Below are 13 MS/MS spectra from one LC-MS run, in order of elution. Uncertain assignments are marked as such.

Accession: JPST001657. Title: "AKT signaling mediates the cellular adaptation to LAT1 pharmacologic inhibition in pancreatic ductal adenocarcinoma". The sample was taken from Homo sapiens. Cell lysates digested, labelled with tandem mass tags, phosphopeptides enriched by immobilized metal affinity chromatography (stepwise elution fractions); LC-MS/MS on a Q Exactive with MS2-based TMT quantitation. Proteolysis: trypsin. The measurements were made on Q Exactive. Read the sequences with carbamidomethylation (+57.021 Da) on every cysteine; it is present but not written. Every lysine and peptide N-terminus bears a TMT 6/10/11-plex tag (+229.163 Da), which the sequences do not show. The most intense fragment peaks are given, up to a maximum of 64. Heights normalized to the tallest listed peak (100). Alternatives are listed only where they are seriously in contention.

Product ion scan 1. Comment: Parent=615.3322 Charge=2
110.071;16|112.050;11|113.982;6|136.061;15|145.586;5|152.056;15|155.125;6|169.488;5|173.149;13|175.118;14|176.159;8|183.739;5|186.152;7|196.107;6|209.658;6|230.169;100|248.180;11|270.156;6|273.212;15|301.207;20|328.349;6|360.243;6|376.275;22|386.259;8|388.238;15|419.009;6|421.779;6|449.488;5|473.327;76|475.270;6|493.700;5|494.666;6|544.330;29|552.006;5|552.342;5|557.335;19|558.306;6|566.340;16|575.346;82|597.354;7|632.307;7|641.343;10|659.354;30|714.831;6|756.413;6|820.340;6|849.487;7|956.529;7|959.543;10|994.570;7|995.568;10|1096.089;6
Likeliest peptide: ASSTT(+79.97)PK (favoured) / ASST(+79.97)TPK (outside chance)
Source protein: THO complex subunit 2 (THOC2, Q8NI27) | Organism: Homo sapiens
Annotation (best match): 230.169 intact tag | 273.212 a1 | 301.207 b1 | 360.243 a2 | 376.275 y1 | 388.238 b2 | 473.327 y2 | 475.270 b3 | 558.306 b4-H2O | 566.340 p-H3PO4++ | 659.354 b5-H3PO4 | 756.413 b6-H3PO4

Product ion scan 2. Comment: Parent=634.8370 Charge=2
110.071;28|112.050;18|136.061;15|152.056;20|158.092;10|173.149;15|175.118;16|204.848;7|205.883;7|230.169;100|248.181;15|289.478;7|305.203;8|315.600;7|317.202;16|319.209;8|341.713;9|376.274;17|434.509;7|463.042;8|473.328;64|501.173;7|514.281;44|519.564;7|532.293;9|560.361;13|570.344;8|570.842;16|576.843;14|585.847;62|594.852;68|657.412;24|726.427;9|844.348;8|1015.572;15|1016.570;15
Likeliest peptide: SQS(+79.97)PSPK (secure)
Mass error: +1.2 ppm | Source protein: Protein SCAF11 (SCAF11, Q99590) | Organism: Homo sapiens | Order not fixed by the main ion series: Q2-S3
Annotation: 230.169 intact tag | 317.202 b1 | 376.274 y1 | 473.328 y2 | 514.281 b3-H3PO4 | 560.361 y3 | 585.847 p-H3PO4++ | 657.412 y4 | 726.427 y5-H3PO4

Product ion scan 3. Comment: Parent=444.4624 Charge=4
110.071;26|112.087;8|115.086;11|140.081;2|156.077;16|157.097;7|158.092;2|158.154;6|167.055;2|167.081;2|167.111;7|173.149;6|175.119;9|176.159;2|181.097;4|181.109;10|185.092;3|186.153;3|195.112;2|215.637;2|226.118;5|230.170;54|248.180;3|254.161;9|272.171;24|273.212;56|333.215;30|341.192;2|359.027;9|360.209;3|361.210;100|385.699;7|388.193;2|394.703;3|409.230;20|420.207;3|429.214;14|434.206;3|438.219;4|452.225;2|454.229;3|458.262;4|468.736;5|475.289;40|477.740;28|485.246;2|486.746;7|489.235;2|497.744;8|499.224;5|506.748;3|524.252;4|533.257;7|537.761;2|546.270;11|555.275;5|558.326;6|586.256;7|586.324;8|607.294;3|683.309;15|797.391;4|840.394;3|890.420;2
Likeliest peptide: MPQPSSGRES(+79.97)PRH (probable) / MPQPSS(+79.97)GRESPRH (outside chance)
Mass error: +1.1 ppm | Source protein: NADH dehydrogenase [ubiquinone] flavoprotein 3, mitochondrial (NDUFV3, P56181) | Organism: Homo sapiens | Order not fixed by the main ion series: P4-S10, P11-R12
Annotation (best match): 110.071 immonium H | 112.087 immonium R-NH3 | 156.077 y1 | 230.170 intact tag | 333.215 a1 | 361.210 b1 | 388.193 internal SSGR | 409.230 y3 | 454.229 y8-H3PO4++ | 458.262 b2 | 485.246 internal PSSGR | 497.744 y9-H3PO4++ | 546.270 y10-H3PO4++ | 558.326 a3 | 586.256 y10-H2O++ | 586.324 b3 | 607.294 y5-H3PO4

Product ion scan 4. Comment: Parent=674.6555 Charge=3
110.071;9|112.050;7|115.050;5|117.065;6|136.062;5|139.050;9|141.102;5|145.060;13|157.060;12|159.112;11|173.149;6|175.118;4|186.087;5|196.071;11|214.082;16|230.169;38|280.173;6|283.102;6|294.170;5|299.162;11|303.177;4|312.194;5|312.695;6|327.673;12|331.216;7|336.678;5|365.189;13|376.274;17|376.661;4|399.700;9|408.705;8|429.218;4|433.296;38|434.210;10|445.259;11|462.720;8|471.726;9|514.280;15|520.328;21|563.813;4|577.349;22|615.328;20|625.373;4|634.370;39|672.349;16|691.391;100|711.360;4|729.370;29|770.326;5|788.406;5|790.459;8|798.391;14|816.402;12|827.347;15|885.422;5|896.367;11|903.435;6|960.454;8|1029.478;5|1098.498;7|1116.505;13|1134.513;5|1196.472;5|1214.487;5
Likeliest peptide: TNS(+79.97)TGGSSGSSVGGGSGK (probable) / TNST(+79.97)GGSSGSSVGGGSGK (outside chance)
Mass error: -1.1 ppm | Source protein: ELKS/Rab6-interacting/CAST family member 1 (ERC1, Q8IUD2) | Organism: Homo sapiens | Order not fixed by the main ion series: S3-G5, S7-S11
Annotation (best match): 115.050 internal GG | 117.065 internal GS-CO | 145.060 internal GS | 230.169 intact tag | 280.173 y4-H2O++ | 331.216 b1 | 376.274 y1 | 433.296 y2 | 445.259 b2 | 514.280 b3-H3PO4 | 520.328 y3 | 577.349 y4 | 615.328 b4-H3PO4 | 634.370 y5 | 672.349 b5-H3PO4 | 691.391 y6 | 729.370 b6-H3PO4 | 770.326 b5 | 790.459 y7 | 816.402 b7-H3PO4 | 827.347 b6 | 896.367 b7-H2O | 903.435 b8-H3PO4 | 960.454 b9-H3PO4 | 1134.513 b11-H3PO4 | 1214.487 b11-H2O

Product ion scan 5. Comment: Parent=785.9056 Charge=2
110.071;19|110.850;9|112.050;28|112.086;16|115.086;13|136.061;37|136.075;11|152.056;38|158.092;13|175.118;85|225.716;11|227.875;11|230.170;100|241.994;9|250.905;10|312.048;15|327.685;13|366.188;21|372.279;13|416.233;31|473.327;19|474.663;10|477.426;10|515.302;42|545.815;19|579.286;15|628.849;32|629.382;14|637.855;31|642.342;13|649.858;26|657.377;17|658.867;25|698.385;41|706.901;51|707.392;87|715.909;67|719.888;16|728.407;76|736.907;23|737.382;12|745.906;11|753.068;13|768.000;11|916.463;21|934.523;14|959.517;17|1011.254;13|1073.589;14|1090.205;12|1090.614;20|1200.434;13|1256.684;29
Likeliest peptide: GELQYRPS(+79.97)RR (favoured) / GELQY(+79.97)RPSRR (outside chance)
Source protein: TBC1 domain family member 10B (TBC1D10B, Q4KMP7) | Organism: Homo sapiens
Annotation (best match): 112.086 immonium R-NH3 | 136.075 immonium Y | 158.092 y1-NH3 | 175.118 y1 | 230.170 intact tag | 416.233 b2 | 629.382 a4 | 649.858 b9-H3PO4++ | 657.377 b4 | 736.907 p-H3PO4++ | 959.517 b6-NH3 | 1073.589 b7

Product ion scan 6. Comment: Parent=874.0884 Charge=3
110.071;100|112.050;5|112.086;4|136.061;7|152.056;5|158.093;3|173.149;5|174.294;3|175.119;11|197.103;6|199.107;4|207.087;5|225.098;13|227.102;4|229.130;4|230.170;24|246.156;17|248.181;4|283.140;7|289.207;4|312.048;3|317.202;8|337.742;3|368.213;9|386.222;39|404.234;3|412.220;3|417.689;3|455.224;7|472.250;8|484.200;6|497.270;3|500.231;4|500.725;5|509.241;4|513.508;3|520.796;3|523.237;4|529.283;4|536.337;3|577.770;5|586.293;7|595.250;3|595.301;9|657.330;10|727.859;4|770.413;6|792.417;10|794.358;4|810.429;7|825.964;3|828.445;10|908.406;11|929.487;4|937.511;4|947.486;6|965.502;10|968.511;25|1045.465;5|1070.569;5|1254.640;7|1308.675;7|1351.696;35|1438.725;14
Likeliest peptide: SS(+79.97)PVNNHHSPGQTPTLGQPEAR (secure)
Mass error: +1.5 ppm | Order not fixed by the main ion series: P3-N5, G11-T13, P14-T15, G17-Q18, P19-E20
Annotation: 110.071 immonium H | 112.086 immonium R-NH3 | 158.093 y1-NH3 | 175.119 y1 | 197.103 internal HS-CO | 199.107 internal TP | 207.087 internal HS-H2O | 225.098 internal HS | 227.102 internal PE | 229.130 y2-NH3 | 230.170 intact tag | 246.156 y2 | 283.140 internal PGQ | 289.207 a1 | 317.202 b1 | 386.222 b2-H3PO4 | 455.224 y4-NH3 | 472.250 y4 | 484.200 b2 | 497.270 internal PTLGQ | 523.237 b7++ | 586.293 b9-H3PO4++ | 657.330 y6 | 770.413 y7 | 794.358 b5 | 810.429 b6-H3PO4 | 908.406 b6 | 947.486 b7-H3PO4 | 968.511 y9 | 1045.465 b7 | 1254.640 y12 | 1351.696 y13 | 1438.725 y14

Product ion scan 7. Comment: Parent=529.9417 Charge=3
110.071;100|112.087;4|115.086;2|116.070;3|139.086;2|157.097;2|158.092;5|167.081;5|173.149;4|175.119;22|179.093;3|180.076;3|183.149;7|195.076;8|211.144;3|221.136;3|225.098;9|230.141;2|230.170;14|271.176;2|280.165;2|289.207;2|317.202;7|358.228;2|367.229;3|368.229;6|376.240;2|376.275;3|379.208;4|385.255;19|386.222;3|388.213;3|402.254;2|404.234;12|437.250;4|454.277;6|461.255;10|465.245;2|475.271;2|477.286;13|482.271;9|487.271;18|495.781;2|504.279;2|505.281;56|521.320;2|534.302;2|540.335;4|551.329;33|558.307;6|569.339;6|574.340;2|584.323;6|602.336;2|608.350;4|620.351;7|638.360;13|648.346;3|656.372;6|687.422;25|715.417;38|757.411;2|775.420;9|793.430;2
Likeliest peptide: SSTPLHS(+79.97)PSPIR (favoured) / SSTPLHSPS(+79.97)PIR (outside chance)
Source protein: BAG family molecular chaperone regulator 3 (BAG3, O95817) | Organism: Homo sapiens
Annotation (best match): 110.071 immonium H | 112.087 immonium R-NH3 | 158.092 y1-NH3 | 175.119 y1 | 183.149 internal PL-CO | 211.144 internal PL | 230.170 intact tag | 271.176 y2-NH3 | 289.207 a1 | 317.202 b1 | 368.229 y3-NH3 | 376.240 a2 | 385.255 y3 | 386.222 b2-H2O | 388.213 y7-H3PO4++ | 404.234 b2 | 454.277 y4-H2O | 461.255 b7-H3PO4++ | 477.286 a3 | 487.271 b3-H2O | 505.281 b3 | 551.329 y5-H2O | 569.339 y5 | 574.340 a4 | 584.323 b4-H2O | 602.336 b4 | 638.360 y6-H3PO4 | 687.422 a5 | 715.417 b5 | 775.420 y7-H3PO4

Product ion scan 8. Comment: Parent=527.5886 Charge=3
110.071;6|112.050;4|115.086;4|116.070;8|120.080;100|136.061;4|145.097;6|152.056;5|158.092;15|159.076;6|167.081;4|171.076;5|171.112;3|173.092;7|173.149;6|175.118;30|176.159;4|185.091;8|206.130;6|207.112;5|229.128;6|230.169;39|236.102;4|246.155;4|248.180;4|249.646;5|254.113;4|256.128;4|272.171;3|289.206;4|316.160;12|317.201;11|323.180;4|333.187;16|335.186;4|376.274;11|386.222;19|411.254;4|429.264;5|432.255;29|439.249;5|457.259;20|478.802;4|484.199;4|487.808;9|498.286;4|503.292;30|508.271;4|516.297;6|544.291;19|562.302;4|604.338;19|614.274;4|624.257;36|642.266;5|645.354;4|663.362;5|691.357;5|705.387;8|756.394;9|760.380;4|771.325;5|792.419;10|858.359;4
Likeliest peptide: SS(+79.97)ASFSTTAVSAR (probable)
Mass error: -0.4 ppm | Source protein: Syntaxin-binding protein 1 (STXBP1, P61764) | Organism: Homo sapiens | Order not fixed by the main ion series: A3-S4
Annotation: 120.080 immonium F | 145.097 internal TA-CO | 158.092 y1-NH3 | 159.076 internal AS | 171.112 internal AV | 173.092 internal TA | 175.118 y1 | 229.128 y2-NH3 | 230.169 intact tag | 246.155 y2 | 289.206 a1 | 316.160 y3-NH3 | 317.201 b1 | 333.187 y3 | 386.222 b2-H3PO4 | 432.255 y4 | 457.259 b3-H3PO4 | 484.199 b2 | 503.292 y5 | 544.291 b4-H3PO4 | 604.338 y6 | 614.274 a4 | 624.257 b4-H2O | 642.266 b4 | 691.357 b5-H3PO4 | 705.387 y7 | 771.325 b5-H2O | 792.419 y8 | 858.359 b6-H2O

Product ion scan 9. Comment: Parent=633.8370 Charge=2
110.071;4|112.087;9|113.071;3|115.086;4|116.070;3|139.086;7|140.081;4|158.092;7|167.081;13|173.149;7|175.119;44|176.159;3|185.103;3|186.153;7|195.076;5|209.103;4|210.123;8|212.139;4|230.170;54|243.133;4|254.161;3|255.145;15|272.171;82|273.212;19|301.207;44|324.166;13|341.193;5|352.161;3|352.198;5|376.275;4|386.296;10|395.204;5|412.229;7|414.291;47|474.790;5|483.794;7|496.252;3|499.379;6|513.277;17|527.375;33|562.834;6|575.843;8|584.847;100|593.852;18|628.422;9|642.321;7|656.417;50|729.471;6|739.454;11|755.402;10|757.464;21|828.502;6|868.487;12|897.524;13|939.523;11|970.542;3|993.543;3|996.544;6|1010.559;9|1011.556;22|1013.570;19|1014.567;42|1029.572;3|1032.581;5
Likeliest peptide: ALLETAS(+79.97)PR (secure)
Mass error: +0.9 ppm | Source protein: Centromere protein T (CENPT, Q96BT3) | Organism: Homo sapiens | Order not fixed by the main ion series: none
Annotation: 112.087 immonium R-NH3 | 158.092 y1-NH3 | 175.119 y1 | 230.170 intact tag | 243.133 internal LE | 254.161 y2-H2O | 255.145 y2-NH3 | 272.171 y2 | 273.212 a1 | 301.207 b1 | 341.193 y3-H3PO4 | 386.296 a2 | 412.229 y4-H3PO4 | 414.291 b2 | 499.379 a3 | 513.277 y5-H3PO4 | 527.375 b3 | 584.847 p-H3PO4++ | 628.422 a4 | 642.321 y6-H3PO4 | 656.417 b4 | 729.471 a5 | 739.454 b5-H2O | 755.402 y7-H3PO4 | 757.464 b5 | 828.502 b6 | 868.487 y8-H3PO4 | 897.524 b7-H3PO4

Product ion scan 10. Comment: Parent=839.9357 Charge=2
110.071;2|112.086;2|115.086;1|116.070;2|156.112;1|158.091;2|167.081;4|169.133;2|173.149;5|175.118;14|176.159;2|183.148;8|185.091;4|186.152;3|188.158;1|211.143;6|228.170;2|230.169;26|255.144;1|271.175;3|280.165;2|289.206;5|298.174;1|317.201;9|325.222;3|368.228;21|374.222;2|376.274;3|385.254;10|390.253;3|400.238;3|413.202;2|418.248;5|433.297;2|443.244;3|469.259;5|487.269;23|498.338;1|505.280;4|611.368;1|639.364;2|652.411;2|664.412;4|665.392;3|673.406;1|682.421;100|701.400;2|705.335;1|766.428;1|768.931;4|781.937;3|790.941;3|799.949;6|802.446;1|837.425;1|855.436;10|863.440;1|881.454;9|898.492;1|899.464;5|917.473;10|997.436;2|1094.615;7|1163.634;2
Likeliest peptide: STS(+79.97)PVTDPSIPIR (probable) / STSPVT(+79.97)DPSIPIR (outside chance)
Mass error: +1.6 ppm | Source protein: ETS-related transcription factor Elf-4 (ELF4, Q99607) | Organism: Homo sapiens | Order not fixed by the main ion series: P4-V5, T6-D7, P8-S9, P11-I12
Annotation (best match): 112.086 immonium R-NH3 | 158.091 y1-NH3 | 167.081 internal PS-H2O | 175.118 y1 | 183.148 internal IP-CO | 185.091 internal PS | 211.143 internal IP | 230.169 intact tag | 271.175 y2-NH3 | 280.165 internal PVT-H2O | 289.206 a1 | 298.174 internal PVT | 317.201 b1 | 368.228 y3-NH3 | 385.254 y3 | 390.253 a2 | 400.238 b2-H2O | 413.202 internal PVTD | 418.248 b2 | 487.269 b3-H3PO4 | 498.338 y4 | 664.412 y6-H2O | 665.392 y6-NH3 | 682.421 y6 | 790.941 p-H3PO4++ | 898.492 y8 | 899.464 b7-H3PO4 | 997.436 b7 | 1094.615 y10 | 1163.634 y11-H3PO4

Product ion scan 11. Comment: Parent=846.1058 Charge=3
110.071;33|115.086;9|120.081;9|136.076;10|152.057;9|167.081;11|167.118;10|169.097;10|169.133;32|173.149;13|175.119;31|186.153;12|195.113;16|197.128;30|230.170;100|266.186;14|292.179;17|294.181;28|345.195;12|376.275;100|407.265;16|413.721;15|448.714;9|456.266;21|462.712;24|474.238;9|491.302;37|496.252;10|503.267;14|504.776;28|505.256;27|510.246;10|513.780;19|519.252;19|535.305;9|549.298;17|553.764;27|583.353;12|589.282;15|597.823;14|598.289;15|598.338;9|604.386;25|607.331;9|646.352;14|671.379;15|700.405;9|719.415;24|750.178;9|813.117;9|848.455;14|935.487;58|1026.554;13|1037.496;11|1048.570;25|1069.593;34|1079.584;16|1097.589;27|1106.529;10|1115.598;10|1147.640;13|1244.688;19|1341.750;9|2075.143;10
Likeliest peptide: RQS(+79.97)ENISAPPVLSEDIDK (secure)
Mass error: -1.2 ppm | Source protein: DmX-like protein 2 (DMXL2, Q8TDJ6) | Organism: Homo sapiens | Order not fixed by the main ion series: R1-N5, S7-A8
Annotation: 167.118 internal PP-CO | 169.097 internal AP | 169.133 internal PV-CO | 195.113 internal PP | 197.128 internal PV | 230.170 intact tag | 292.179 b3-H3PO4++ | 294.181 y3-NH3++ | 376.275 y1 | 407.265 internal PPVL | 413.721 b5-H3PO4++ | 462.712 b5++ | 491.302 y2 | 510.246 b6-H2O++ | 513.780 b7-H3PO4++ | 519.252 b6++ | 549.298 b8-H3PO4++ | 553.764 b7-H2O++ | 583.353 b3-H3PO4 | 589.282 b8-H2O++ | 597.823 b9-H3PO4++ | 598.289 b8++ | 604.386 y3 | 646.352 b10-H3PO4++ | 671.379 y10++ | 719.415 y4 | 848.455 y5 | 935.487 y6 | 1026.554 b7-H3PO4 | 1037.496 b6 | 1048.570 y7 | 1097.589 b8-H3PO4 | 1147.640 y8 | 1244.688 y9 | 1341.750 y10

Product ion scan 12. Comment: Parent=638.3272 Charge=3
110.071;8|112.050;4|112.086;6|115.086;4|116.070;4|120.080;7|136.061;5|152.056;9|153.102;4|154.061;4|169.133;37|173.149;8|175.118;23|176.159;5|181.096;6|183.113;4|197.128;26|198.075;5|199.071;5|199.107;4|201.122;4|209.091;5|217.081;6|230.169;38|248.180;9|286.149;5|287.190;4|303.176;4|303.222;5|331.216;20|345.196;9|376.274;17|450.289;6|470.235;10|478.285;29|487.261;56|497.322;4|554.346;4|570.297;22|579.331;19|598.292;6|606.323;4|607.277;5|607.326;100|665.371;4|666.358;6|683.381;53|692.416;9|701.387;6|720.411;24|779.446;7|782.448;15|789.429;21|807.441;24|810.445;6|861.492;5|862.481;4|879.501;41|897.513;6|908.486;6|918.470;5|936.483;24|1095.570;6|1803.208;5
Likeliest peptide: TFEISEPVIT(+79.97)PSQR (secure)
Mass error: +2.7 ppm | Source protein: Non-structural maintenance of chromosomes element 4 homolog A (NSMCE4A, Q9NXX6) | Organism: Homo sapiens | Order not fixed by the main ion series: P7-T10, P11-S12
Annotation: 112.086 immonium R-NH3 | 120.080 immonium F | 169.133 internal PV-CO | 175.118 y1 | 183.113 internal IS-H2O | 197.128 internal PV | 199.071 internal SE-H2O | 201.122 internal IS | 217.081 internal SE | 230.169 intact tag | 286.149 y2-NH3 | 303.176 y2 | 303.222 a1 | 331.216 b1 | 450.289 a2 | 470.235 y4-NH3 | 478.285 b2 | 487.261 y4 | 570.297 y5-H3PO4 | 579.331 a3 | 607.326 b3 | 683.381 y6-H3PO4 | 692.416 a4 | 720.411 b4 | 779.446 a5 | 782.448 y7-H3PO4 | 789.429 b5-H2O | 807.441 b5 | 879.501 y8-H3PO4 | 908.486 a6 | 918.470 b6-H2O | 936.483 b6 | 1095.570 y10-H3PO4

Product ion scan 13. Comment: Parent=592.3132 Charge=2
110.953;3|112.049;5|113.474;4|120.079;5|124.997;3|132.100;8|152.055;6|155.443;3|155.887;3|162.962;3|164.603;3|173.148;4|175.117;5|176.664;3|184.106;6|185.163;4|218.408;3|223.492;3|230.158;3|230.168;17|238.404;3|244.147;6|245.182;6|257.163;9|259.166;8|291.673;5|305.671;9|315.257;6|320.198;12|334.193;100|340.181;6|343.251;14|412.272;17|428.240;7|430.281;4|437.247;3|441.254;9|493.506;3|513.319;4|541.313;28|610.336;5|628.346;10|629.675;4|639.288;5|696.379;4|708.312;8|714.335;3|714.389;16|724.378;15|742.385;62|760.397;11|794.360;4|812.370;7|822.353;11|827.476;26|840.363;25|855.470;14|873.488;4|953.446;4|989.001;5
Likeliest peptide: LS(+79.97)ESNLVI (secure)
Mass error: +1.6 ppm | Source protein: Tumor necrosis factor receptor superfamily member 19L (RELT, Q969Z4) | Organism: Homo sapiens | Order not fixed by the main ion series: S2-E3, S4-N5
Annotation: 132.100 y1 | 230.168 intact tag | 315.257 a1 | 343.251 b1 | 412.272 b2-H3PO4 | 541.313 b3-H3PO4 | 628.346 b4-H3PO4 | 639.288 b3 | 708.312 b4-H2O | 742.385 b5-H3PO4 | 812.370 a5 | 822.353 b5-H2O | 840.363 b5 | 855.470 b6-H3PO4 | 953.446 b6